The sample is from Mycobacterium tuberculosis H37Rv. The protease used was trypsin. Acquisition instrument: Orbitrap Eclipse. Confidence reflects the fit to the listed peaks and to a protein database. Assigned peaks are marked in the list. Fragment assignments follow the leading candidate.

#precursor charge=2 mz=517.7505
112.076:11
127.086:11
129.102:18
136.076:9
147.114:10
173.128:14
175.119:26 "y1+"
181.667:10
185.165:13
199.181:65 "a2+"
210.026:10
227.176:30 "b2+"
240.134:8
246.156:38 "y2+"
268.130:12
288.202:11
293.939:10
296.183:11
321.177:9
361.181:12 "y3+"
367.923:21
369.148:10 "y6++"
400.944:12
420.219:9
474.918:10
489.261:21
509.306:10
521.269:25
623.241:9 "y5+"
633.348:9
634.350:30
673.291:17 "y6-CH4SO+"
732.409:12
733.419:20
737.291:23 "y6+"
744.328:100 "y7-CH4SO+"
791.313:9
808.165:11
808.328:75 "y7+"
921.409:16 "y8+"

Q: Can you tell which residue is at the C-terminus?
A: Arginine, symbol R.

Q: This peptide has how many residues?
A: It contains 9 residues.

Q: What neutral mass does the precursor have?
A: M = (m/z − 1.00728) × 2 = 1033.486 Da.

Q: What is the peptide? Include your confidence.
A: LLANM[Oxidation]DDAR [confident, 99%]